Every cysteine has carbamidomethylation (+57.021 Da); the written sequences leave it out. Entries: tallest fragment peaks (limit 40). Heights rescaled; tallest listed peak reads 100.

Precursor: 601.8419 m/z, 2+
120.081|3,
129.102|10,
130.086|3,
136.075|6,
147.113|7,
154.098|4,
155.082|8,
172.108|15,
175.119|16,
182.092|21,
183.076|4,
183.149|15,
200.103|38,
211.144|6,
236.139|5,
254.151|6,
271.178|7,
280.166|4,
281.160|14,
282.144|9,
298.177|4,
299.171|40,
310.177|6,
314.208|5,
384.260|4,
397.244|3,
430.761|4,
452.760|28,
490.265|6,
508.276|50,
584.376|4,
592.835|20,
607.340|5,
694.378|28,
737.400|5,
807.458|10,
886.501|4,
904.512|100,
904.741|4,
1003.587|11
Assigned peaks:
- y1 +K, 147.113
- y2 +Y, 310.177
- y4 +PT, 508.276
- y5 +V, 607.340
- y6 +S, 694.378
- y7 +I, 807.458
- y8 +P, 904.512
- y8(2+), 452.760
- y9 +V, 1003.587
- b2 +QA, 200.103
- b3 +V, 299.171
- y1-H2O, 129.102
- y1-NH3, 130.086
- y4-H2O, 490.265
- y8-H2O, 886.501
- b2-H2O, 182.092
- b2-NH3, 183.076
- b3-H2O, 281.160
- b3-NH3, 282.144
- a2, 172.108
- a3, 271.178
- parent-H2O(2+), 592.835
- PI-CO internal, 183.149
- PI internal, 211.144
- PIS-H2O internal, 280.166
- PIS internal, 298.177
- VPIS internal, 397.244
- Imm-Y, 136.075
Sequence: QAVPISVPTYK - high
PTMs: none
Chemical formula: C56H91N13O16
Calculated mass: 1201.6707 Da
Mass error: -1.2 ppm
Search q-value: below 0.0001
Protein match: Sorting nexin-27 (Snx27, Q3UHD6)
Location: 159-169
Taxon: Mus musculus
Observed mass: 1201.669 Da

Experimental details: Organisms in this study: Homo sapiens and Mus musculus. Experimental condition: strain: C57BL/6; material: cerebellum; genotype: wild type; extract: whole tissue lysate (8 M urea); method: Orbitrap Exploris 480. Protease for the digest: trypsin. The data were collected using HCD fragmentation.